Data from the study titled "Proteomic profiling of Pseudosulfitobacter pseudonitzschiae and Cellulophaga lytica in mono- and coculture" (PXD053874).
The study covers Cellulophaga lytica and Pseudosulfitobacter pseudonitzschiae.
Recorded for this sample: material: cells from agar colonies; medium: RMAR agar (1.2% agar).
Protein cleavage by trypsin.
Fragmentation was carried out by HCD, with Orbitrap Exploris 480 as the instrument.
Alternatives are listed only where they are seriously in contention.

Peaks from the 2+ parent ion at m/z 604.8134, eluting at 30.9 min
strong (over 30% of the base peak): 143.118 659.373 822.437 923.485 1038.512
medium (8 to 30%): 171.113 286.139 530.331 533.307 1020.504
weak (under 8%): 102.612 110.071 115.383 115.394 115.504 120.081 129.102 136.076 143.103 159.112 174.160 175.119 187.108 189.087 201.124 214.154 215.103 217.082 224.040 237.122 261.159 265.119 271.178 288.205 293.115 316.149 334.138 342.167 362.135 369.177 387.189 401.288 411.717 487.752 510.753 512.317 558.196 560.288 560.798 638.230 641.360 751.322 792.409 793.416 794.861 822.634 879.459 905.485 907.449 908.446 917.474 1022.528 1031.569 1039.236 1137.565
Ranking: {"AVDTYEELLR": "99%"}
Modifications: none
Elemental formula: C53H85N13O19
Calculated mass: 1207.6085 Da
Intensity explained: 84%
Backbone bonds with an ion: 8 of 9
Taxon: Cellulophaga lytica
Stretches of unproven order: A1-V2
Peaks accounted for:
immonium Y	136.076
a2	143.118
b2	171.113
y1	175.119
int VD-CO	187.108
int DT-CO	189.087
int VD	215.103
int DT	217.082
int TY-CO	237.122
int TY	265.119
y2-NH3	271.178
b3	286.139
y2	288.205
int YE	293.115
int VDT	316.149
b4-H2O	369.177
b4	387.189
y3	401.288
y8-H2O++	510.753
y4-H2O	512.317
y4	530.331
y9-H2O++	560.288
y5-H2O	641.360
y5	659.373
y6	822.437
y7	923.485
y8-H2O	1020.504
y8	1038.512